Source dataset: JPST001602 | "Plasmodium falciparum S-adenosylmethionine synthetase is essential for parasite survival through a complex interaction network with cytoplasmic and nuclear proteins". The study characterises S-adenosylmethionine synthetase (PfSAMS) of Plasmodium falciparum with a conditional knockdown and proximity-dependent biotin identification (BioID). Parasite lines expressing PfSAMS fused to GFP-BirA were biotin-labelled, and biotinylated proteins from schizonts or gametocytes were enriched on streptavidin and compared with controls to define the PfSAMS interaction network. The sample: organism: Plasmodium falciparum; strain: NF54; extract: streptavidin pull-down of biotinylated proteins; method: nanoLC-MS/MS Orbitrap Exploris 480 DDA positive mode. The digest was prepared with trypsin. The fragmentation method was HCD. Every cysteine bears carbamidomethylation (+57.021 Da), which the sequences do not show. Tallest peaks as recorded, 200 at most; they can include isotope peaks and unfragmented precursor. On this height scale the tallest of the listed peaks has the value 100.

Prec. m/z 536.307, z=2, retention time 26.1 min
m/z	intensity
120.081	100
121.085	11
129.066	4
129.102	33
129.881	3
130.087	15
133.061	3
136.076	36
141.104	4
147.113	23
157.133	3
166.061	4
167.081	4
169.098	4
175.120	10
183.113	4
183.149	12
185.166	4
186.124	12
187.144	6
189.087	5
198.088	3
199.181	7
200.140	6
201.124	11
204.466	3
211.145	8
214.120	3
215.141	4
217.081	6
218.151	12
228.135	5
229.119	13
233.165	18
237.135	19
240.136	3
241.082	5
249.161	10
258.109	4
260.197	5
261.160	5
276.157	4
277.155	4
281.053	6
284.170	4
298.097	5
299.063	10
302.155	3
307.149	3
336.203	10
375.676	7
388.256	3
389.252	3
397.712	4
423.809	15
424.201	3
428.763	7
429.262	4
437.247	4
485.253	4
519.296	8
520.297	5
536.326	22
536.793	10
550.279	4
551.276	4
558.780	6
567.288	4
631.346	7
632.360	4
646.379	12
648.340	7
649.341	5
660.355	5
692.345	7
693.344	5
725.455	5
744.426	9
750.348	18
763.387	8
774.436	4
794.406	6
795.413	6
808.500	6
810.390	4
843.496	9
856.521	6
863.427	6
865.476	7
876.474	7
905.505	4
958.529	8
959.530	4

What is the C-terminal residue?
Lysine [K].

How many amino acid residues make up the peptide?
The peptide has 9 residues.

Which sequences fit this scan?
1) IDVLENQIK (0.99)

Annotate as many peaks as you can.
* 147.113 = y1
* 260.197 = y2
* 388.256 = y3
* 631.346 = y5
* 744.426 = y6
* 843.496 = y7
* 958.529 = y8
* 229.119 = b2
* 129.102 = y1-H2O
* 130.087 = y1-NH3
* 794.406 = b7-H2O
* 201.124 = a2
* 795.413 = b7-H2O iso1
* 959.530 = y8 iso1

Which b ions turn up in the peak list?
b2.